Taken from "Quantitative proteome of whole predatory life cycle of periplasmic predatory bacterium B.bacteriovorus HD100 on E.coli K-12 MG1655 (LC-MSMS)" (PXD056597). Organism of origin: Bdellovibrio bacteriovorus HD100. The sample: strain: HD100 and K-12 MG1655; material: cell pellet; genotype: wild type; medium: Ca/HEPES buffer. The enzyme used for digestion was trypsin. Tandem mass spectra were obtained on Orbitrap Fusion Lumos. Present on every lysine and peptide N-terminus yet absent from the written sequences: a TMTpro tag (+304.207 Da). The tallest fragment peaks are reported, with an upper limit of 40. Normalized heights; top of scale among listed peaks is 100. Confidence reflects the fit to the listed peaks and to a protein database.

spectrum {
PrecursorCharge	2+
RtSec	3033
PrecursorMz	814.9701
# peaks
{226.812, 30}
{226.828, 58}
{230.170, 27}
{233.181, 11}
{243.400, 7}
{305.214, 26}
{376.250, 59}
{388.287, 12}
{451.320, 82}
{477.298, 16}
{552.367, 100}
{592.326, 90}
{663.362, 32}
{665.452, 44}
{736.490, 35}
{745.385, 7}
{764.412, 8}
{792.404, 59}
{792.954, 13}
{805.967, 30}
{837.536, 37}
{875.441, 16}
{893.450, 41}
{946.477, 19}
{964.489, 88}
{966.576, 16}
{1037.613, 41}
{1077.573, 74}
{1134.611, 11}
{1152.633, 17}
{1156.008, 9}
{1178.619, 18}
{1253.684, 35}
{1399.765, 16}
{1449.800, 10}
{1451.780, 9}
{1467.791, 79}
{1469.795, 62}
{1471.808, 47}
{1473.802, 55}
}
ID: ATDAETAITK
Match confidence: 0.99
Mods: only the fixed ones; Monoisotopic mass: 1627.9278 Da; Precursor mass error: -1.3 ppm; Explained intensity: 68%; Backbone bonds with an ion: 9 of 9; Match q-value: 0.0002; Taxon: Bdellovibrio bacteriovorus; Precursor neutral mass: 1627.926 Da
Peak identities: tag ion at 305.21 | b(1) at 376.25 | y(1) at 451.32 | b(2) at 477.30 | y(2) at 552.37 | b(3) at 592.33 | b(4) at 663.36 | y(3) at 665.45 | y(4) at 736.49 | a(5) at 764.41 | b(5) at 792.40 | precursor-H2O(2+) at 805.97 | y(5) at 837.54 | b(6)-H2O at 875.44 | b(6) at 893.45 | b(7)-H2O at 946.48 | b(7) at 964.49 | y(6) at 966.58 | y(7) at 1037.61 | b(8) at 1077.57 | y(8) at 1152.63 | b(9) at 1178.62 | y(9) at 1253.68